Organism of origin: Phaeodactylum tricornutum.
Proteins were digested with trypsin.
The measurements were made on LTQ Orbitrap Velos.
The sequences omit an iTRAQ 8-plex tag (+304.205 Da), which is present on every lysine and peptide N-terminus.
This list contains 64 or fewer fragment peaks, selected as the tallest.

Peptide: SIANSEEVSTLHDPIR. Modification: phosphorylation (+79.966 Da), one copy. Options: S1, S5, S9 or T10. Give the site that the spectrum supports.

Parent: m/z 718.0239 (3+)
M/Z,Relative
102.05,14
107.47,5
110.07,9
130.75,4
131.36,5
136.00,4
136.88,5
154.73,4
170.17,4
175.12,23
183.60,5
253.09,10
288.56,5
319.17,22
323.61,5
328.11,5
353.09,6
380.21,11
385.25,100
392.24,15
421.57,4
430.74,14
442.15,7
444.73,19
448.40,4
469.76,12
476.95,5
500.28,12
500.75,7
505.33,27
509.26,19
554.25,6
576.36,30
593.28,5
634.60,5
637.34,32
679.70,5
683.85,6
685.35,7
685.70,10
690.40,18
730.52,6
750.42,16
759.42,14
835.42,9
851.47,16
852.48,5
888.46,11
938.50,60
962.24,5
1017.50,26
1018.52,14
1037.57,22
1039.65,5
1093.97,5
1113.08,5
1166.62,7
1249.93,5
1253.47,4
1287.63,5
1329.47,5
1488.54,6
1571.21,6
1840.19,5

The modification lies on S5, hence SIANS[Phospho]EEVSTLHDPIR. A fit to b2 at 505.33, b3 at 576.36 and b4 at 690.40 is obtained with S5 and not with S1. There is a fit between y8++ at 469.76, y8 at 938.50 and y9 at 1037.57 and S5, and none between y8++ at 469.76, y8 at 938.50 and y9 at 1037.57 and S9. Ion evidence (y7 at 851.47, y8 at 938.50 and y9 at 1037.57) fits S5, not T10.

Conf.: 0.99
Peaks accounted for: 175.12 y1, 385.25 y3, 500.28 y4, 637.34 y5, 319.17 y5++, 750.42 y6, 851.47 y7, 938.50 y8, 469.76 y8++, 1037.57 y9, 1166.62 y10, 392.24 b1, 505.33 b2, 576.36 b3, 690.40 b4, 759.42 b5-H3PO4, 888.46 b6-H3PO4, 1017.50 b7-H3PO4, 835.42 b13-H3PO4++, 685.35 precursor-H3PO4+++, 253.09 int HD, 353.09 int ANS[Phospho], 102.05 imm. E, 110.07 imm. H